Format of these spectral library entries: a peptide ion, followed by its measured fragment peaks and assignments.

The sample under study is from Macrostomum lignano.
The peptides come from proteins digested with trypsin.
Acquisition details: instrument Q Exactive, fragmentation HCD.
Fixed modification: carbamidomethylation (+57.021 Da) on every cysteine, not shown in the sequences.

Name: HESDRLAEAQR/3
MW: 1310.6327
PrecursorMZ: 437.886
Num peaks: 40
101.071 4 immonium Q
102.055 4 immonium E
110.072 100 immonium H
112.087 5 immonium R-NH3
115.087 3
116.071 3
129.102 8
138.066 3
158.093 5 y(1)-NH3
175.119 21 y(1)
194.093 3
209.975 4
221.103 3
239.114 9 a(2)
249.098 5 b(2)-H2O
253.005 20
259.022 4
267.109 11 b(2)
269.124 2
271.016 21
312.178 3
313.138 4 b(5)++
374.215 10 y(3)
422.243 13 y(7)++
425.878 4
428.710 3
469.167 2 b(4)
469.720 4 b(8)++
503.257 6 y(4)
505.237 2 b(9)++
523.273 27 y(9)++
574.295 10 y(5)
578.789 8 y(10)-H2O++
587.795 46 y(10)++
589.286 5
608.242 3 b(5)-NH3
672.331 3
687.379 6 y(6)
801.372 3
872.412 2
Confidence: 0.99

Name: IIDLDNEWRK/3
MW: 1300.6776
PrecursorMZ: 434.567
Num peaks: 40
110.072 7
120.081 47
129.102 21 y(1)-H2O
130.086 8 y(1)-NH3
136.076 16
141.102 7
143.118 14
145.097 5
147.113 10 y(1)
156.102 4
158.092 4
159.092 8 immonium W
169.134 5
171.112 8
173.129 21
175.119 17
183.113 14
185.165 9
199.181 43 a(2)
201.124 100
209.587 13
209.600 45
227.175 5 b(2)
229.119 28
265.154 8
303.214 5 y(2)
361.197 8
366.692 8 y(5)++
424.206 6 y(6)++
480.747 8 y(7)++
489.294 16 y(3)
538.261 13 y(8)++
618.333 6 y(4)
699.448 6
715.351 7 y(5)-NH3
719.307 5
732.378 11 y(5)
830.380 6 y(6)-NH3
847.406 14 y(6)
960.488 5 y(7)
Confidence: 0.99

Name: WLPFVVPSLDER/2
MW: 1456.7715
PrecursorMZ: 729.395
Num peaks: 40
110.072 6
120.081 22 immonium F
129.103 19
130.065 12
136.076 9
143.118 4
159.092 23 immonium W
169.097 4
175.119 19 y(1)
183.150 6
185.165 7
187.087 9
187.108 4
187.144 4
200.144 13
213.161 5
217.134 60 int(PF-CO)
227.155 6
245.129 85 int(PF)
247.145 5 int(FV)
255.149 30
270.182 8
272.176 43 a(2)
282.182 7
283.145 7
298.139 4
300.171 10 b(2)
304.162 54 y(2)
344.197 79 int(PFV)
415.270 11
443.266 13 int(PFVV)
485.249 4
699.333 7 y(6)-NH3
716.358 100 y(6)
815.427 36 y(7)
914.495 38 y(8)
1061.565 19 y(9)
1073.561 4
1074.572 6
1158.617 45 y(10)
Confidence: 0.99